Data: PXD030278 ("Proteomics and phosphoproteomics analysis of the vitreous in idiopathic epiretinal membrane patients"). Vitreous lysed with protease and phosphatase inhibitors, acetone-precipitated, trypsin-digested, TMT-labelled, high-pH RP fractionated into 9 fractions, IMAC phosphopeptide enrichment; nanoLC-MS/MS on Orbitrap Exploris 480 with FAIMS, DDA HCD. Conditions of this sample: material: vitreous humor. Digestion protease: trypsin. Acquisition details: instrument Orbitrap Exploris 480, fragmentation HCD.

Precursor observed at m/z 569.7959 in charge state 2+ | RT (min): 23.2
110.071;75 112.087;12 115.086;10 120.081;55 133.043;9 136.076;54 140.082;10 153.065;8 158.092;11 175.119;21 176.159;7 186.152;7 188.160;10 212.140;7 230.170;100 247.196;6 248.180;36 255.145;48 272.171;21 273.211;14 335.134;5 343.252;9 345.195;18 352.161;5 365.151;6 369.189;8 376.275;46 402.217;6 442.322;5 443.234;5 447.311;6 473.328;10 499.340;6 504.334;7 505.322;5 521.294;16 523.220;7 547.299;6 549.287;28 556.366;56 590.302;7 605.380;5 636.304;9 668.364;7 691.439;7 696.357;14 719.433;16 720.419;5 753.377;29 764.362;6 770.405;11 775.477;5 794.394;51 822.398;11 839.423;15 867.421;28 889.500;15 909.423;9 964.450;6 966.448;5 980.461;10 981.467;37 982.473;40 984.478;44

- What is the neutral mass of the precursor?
  With 1.00728 as the proton mass, (m/z − 1.00728) × 2 = 1137.577 Da.

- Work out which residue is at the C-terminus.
  Arginine (R)

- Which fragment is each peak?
  175.119 y1 +R, 272.171 y2 +P, 443.234 y4 +GN, 590.302 y5 +F, 369.189 y6^2 +F, 794.394 y7 +G, 345.195 b1 +[TMT6plex]-D, 402.217 b2 +G, 549.287 b3 +F, 696.357 b4 +F, 753.377 b5 +G, 867.421 b6 +N, 158.092 y1-NH3, 255.145 y2-NH3, 521.294 a3, 668.364 a4, 839.423 a6, 112.087 R-NH3 immonium, 120.081 F immonium, 230.170 tag ion

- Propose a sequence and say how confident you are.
  [TMT6plex]-DGFFGNPR
How sure: near certain
Runners-up: none found

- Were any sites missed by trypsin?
  It has none.